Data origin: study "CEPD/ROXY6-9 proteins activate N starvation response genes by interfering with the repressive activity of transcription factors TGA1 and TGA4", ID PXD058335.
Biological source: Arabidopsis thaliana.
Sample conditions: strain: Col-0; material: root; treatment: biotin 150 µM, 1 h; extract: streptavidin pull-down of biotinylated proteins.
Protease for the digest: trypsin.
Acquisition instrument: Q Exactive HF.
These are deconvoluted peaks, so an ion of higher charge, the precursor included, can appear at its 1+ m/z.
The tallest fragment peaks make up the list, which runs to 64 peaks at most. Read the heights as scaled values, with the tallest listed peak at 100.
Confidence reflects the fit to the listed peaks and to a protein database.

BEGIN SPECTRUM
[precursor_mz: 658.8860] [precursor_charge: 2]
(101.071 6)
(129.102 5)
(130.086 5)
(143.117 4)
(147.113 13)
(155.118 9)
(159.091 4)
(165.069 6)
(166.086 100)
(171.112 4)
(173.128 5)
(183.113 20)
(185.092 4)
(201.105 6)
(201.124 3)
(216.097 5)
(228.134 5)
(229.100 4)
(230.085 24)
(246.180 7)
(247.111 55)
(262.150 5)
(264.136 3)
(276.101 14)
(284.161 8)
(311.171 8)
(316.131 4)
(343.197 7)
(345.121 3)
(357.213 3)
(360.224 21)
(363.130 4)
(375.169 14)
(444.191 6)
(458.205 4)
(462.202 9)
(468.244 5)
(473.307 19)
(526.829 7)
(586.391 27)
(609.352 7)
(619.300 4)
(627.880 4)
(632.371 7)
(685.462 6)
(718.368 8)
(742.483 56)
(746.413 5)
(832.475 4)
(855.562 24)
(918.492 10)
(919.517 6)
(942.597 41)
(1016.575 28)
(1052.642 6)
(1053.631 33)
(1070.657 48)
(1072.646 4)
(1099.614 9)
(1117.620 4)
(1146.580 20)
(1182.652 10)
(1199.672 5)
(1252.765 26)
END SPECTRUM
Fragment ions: 742.483 y7; 247.111 b2; 1070.657 y10; 942.597 y9; 1053.631 y10-NH3; 586.391 y5; 855.562 y8; 360.224 y3; 183.113 b2-CH4SO; 473.307 y4; 375.169 b3; 276.101 internal-M[Oxidation]Q; 147.113 y1; 462.202 b4; 311.171 b3-CH4SO; 609.352 y11²⁺; 246.180 y2; 526.829 y10-H2O²⁺; 343.197 y3-NH3; 444.191 b4-H2O; 101.071 Imm-Q; 1052.642 y10-H2O; 685.462 y6; 228.134 internal-LN; 130.086 y1-NH3; 173.128 internal-SL-CO; 1199.672 y11-H2O; 129.102 y1-H2O; 216.097 internal-QS; 229.100 b2-H2O; 143.117 internal-LG-CO; 171.112 internal-LG; 363.130 internal-M[Oxidation]QS; 345.121 internal-M[Oxidation]QS-H2O; 201.124 internal-SL; 357.213 internal-SLGV
Proposed sequence: VM[Oxidation]QSLGVLLNVK
P(correct): 0.99
Modifications: oxidation on M2
Calculated mass: 1315.7534 Da
Explained intensity: 61%
Cleavages seen: 11 of 11
Neutral mass: 1315.757 Da
Order not fixed by the main ion series: none